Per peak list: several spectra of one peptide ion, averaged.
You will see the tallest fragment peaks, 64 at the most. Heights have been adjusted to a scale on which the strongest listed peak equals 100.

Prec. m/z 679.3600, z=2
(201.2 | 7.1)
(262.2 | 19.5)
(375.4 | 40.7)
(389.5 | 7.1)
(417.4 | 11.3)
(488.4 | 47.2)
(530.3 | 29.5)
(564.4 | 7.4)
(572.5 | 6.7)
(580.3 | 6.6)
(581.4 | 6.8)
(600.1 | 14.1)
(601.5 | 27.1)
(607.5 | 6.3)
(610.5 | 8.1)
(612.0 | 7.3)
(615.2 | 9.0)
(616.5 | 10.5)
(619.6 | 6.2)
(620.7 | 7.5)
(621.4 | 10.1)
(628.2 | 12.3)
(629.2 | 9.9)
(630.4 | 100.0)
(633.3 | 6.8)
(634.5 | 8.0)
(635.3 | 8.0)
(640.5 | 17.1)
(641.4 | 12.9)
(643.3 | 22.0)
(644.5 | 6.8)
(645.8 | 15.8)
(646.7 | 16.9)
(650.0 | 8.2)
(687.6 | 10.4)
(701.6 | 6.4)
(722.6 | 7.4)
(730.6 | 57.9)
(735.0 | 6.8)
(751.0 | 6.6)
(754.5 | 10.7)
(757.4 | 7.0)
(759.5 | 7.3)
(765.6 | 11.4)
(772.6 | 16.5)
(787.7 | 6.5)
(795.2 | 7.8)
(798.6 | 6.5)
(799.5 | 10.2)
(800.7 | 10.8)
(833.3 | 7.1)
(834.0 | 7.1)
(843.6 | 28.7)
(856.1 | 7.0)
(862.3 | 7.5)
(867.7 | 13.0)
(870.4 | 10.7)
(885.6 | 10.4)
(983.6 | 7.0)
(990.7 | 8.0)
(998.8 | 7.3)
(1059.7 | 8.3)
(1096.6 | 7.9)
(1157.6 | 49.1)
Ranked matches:
- TVS(ph)FIEILLSR | 98%
Modified residues: phosphorylation on S3 | Chemical formula: C59H101N14O20P | Backbone bonds with an ion: 8 of 10 | Protein: DNA/RNA-binding protein ALBA1 (ALBA1, Q8IAX8) | Position in protein: 96-106 | Order taken from the database: T1-V2, S10-R11
Fragment matches: parent-H3PO4++ = 630.4; y6 = 730.6; y9 = 1157.6; y4 = 488.4; y3 = 375.4; b5-H3PO4 or y9-H3PO4++ = 530.3; y7 = 843.6; y5 = 601.5; y2 = 262.2; b4-H3PO4 = 417.4; b7 = 870.4; b8-H3PO4 = 885.6; y9-H3PO4 = 1059.7; y8 = 990.7; b9 = 1096.6; b9-H3PO4 = 998.8; b2 = 201.2; b6 = 757.4; b8 = 983.6

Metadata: The specimen is from Plasmodium falciparum. The method of fragmentation was CID. MS2 resolution: low (0.5 m/z tolerance).